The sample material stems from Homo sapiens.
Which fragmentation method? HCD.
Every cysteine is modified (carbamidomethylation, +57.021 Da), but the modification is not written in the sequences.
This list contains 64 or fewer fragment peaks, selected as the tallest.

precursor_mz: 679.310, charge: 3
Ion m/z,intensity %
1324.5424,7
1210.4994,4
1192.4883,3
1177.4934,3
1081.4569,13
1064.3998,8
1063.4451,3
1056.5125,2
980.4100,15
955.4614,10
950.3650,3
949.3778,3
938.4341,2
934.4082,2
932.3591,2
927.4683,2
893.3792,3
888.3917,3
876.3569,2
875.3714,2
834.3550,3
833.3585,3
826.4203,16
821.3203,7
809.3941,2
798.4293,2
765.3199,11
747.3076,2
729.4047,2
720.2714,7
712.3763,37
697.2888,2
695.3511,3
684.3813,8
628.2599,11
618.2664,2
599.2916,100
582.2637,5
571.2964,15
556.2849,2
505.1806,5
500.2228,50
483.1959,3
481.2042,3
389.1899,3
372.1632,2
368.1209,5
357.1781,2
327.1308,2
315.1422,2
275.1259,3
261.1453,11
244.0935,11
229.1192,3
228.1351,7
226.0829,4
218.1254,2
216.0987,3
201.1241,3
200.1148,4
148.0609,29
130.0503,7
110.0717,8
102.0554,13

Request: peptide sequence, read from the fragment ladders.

Precursor: m/z 679.310; charge: 3+; neutral mass: 2034.908 Da.

Here is the y series, read from the C-terminus and starting from water plus a proton (19.018):
y1 148.0609: +129.0431 = E
y2 261.1453: +113.0844 = L/I
y(n) 628.2599: +367.1146 = an unassigned stretch
y(n) 765.3199: +137.0600 = H
y(n) 893.3792: +128.0593 = Q
y(n) 980.4100: +87.0308 = S
y(n) 1081.4569: +101.0469 = T
y(n) 1210.4994: +129.0425 = E
y(n) 1324.5424: +114.0430 = N
Gap between the last y ion and the whole peptide (MH+): 711.37 = an unassigned stretch

Starting from a proton (1.007), the b series reads from the N-terminus:
b(n) 200.1148: +199.1075 = possibly A + Q
b(n) 315.1422: +115.0274 = D
b(n) 372.1632: +57.0210 = G
b(n) 500.2228: +128.0596 = Q
b(n) 599.2916: +99.0688 = V
b(n) 712.3763: +113.0847 = L/I
b(n) 826.4203: +114.0440 = N
b(n) 955.4614: +129.0411 = E
b(n) 1056.5125: +101.0511 = T

The steps fix [199.1075 Da]DGQVLNETSQH[367.1146 Da]LE, where a mass stands for residues that they leave open. L is written for L/I.

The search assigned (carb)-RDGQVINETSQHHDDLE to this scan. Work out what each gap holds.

- (carb)-R: calculated 199.107, observed 199.1075
- HDD: calculated 367.113, observed 367.1146
Whole peptide: calculated 2034.899 Da, measured 2034.908.

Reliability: firm
Peak identities: 148.0609: y1, 261.1453: y2, 628.2599: y5, 765.3199: y6, 893.3792: y7, 980.4100: y8, 1081.4569: y9, 1210.4994: y10, 1324.5424: y11, 200.1148: b1, 315.1422: b2, 372.1632: b3, 500.2228: b4, 599.2916: b5, 712.3763: b6, 826.4203: b7, 955.4614: b8, 1056.5125: b9, 888.3917: b15++, 130.0503: y1-H2O, 747.3076: y6-H2O, 875.3714: y7-H2O, 876.3569: y7-NH3, 1063.4451: y9-H2O, 1192.4883: y10-H2O, 483.1959: b4-NH3, 582.2637: b5-NH3, 695.3511: b6-NH3, 809.3941: b7-NH3, 938.4341: b8-NH3, 571.2964: a5, 684.3813: a6, 798.4293: a7, 927.4683: a8, 201.1241: int(DL-CO), 216.0987: int(SQ), 226.0829: int(NE-H2O), 228.1351: int(QV), 229.1192: int(DL), 244.0935: int(NE), 275.1259: int(HH), 357.1781: int(INE), 368.1209: int(HDD), 481.2042: int(HDDL), 505.1806: int(HHDD), 102.0554: imm(E), 110.0717: imm(H)